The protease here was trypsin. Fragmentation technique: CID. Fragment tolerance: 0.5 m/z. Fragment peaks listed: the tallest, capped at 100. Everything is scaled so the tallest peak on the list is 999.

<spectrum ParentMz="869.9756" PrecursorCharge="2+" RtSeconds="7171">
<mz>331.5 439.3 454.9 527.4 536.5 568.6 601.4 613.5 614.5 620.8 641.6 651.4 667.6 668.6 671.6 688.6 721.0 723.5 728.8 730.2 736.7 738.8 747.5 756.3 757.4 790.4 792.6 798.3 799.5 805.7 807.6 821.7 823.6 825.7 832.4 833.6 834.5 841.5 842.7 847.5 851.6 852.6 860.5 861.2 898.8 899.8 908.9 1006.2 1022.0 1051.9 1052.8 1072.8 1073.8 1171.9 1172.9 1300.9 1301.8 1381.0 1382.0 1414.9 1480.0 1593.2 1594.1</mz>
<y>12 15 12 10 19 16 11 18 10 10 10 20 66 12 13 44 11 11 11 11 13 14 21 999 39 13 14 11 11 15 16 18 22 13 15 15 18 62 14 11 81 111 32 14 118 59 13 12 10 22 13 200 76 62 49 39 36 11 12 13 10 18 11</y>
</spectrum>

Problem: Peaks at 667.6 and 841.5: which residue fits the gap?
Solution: gap=173.9; residue=cysteine (C) with propionamide; residue mass=174.0

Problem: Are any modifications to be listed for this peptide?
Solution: Yes, the peptide bears propionamide on C7.

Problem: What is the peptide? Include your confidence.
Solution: DIPIEVC(pam)PISNQVLK
Confidence: good

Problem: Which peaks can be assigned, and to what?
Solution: 667.6 is b6 | 668.6 is b6 iso1 | 688.6 is y6 | 756.3 is y13(2+) | 823.6 is b7-H2O | 841.5 is b7 | 842.7 is b7 iso1 | 898.8 is y8 | 899.8 is y8 iso1 | 1051.9 is b9 | 1052.8 is b9 iso1 | 1072.8 is y9 | 1073.8 is y9 iso1 | 1171.9 is y10 | 1172.9 is y10 iso1 | 1300.9 is y11 | 1301.8 is y11 iso1